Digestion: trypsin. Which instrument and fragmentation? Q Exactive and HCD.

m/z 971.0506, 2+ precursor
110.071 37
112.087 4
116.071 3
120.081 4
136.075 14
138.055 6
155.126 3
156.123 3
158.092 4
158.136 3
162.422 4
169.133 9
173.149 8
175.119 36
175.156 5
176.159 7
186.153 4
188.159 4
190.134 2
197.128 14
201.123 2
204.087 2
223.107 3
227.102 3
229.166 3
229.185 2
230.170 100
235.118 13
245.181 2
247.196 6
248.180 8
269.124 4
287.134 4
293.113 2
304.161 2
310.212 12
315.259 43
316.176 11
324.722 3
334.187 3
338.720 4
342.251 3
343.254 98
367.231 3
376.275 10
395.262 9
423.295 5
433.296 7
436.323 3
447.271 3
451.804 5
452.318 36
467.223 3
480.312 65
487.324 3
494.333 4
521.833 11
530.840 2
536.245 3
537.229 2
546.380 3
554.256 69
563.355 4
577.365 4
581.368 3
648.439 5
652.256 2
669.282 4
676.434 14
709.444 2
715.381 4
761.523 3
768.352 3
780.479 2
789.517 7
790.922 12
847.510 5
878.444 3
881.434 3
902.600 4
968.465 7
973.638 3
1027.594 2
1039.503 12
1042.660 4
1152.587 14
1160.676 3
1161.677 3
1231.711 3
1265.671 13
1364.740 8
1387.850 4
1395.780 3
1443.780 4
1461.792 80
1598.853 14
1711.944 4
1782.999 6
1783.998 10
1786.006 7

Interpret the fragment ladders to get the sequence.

Taking the precursor at m/z 971.0506 with its charge of 2+, we get a neutral mass of 1940.087 Da.

Reading from the C-terminal end, the y series starts at water plus a proton (19.018):
y1 175.119: +156.101 = R
y2 304.161: +129.042 = E
y3 467.223: +163.062 = Y
y4 554.256: +87.033 = S
y5 669.282: +115.026 = D
y6 768.352: +99.070 = V
y7 881.434: +113.082 = L/I
y8 968.465: +87.031 = S
y9 1039.503: +71.038 = A
y10 1152.587: +113.084 = L/I
y11 1265.671: +113.084 = L/I
y12 1364.740: +99.069 = V
y13 1461.792: +97.052 = P
y14 1598.853: +137.061 = H
From the final y ion to the whole peptide (MH+): 342.24 = L/I with the terminal +229.16

b-ion series, N-terminus onward, starting at 1.007 (a proton):
b1 343.254: +342.247 = L/I with the terminal +229.16
b2 480.312: +137.058 = H
b3 577.365: +97.053 = P
b4 676.434: +99.069 = V
b5 789.517: +113.083 = L/I
b6 902.600: +113.083 = L/I
b7 973.638: +71.038 = A
b? 1387.850: +414.212 = a stretch that the mass alone does not identify

The matched sequence, (tmt)-LHPVILASIVDSYER, has a theoretical mass of 1940.093 Da. Telling L from I takes more than these masses.

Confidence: confident, 99%
Peak labels:
110.071 → H immonium
112.087 → R-NH3 immonium
136.075 → Y immonium
158.092 → y1-NH3
169.133 → int(PV-CO)
175.119 → y1
197.128 → int(PV)
201.123 → int(SI)
230.170 → cleaved tag
235.118 → int(HP)
287.134 → y2-NH3
293.113 → int(YE)
304.161 → y2
310.212 → int(PVI)
315.259 → a1
334.187 → int(HPV)
343.254 → b1
423.295 → int(PVIL)
447.271 → int(HPVI)
452.318 → a2
467.223 → y3
480.312 → b2
487.324 → b7(2+)
494.333 → int(PVILA)
521.833 → b8-H2O(2+)
530.840 → b8(2+)
536.245 → y4-H2O
537.229 → y4-NH3
554.256 → y4
577.365 → b3
581.368 → int(PVILAS)
648.439 → a4
652.256 → y5-NH3
669.282 → y5
676.434 → b4
761.523 → a5
768.352 → y6
789.517 → b5
790.922 → y14-H2O(2+)
881.434 → y7
902.600 → b6
968.465 → y8
973.638 → b7
1039.503 → y9
1042.660 → b8-H2O
1152.587 → y10
1265.671 → y11
1364.740 → y12
1387.850 → b11
1443.780 → y13-H2O
1461.792 → y13
1598.853 → y14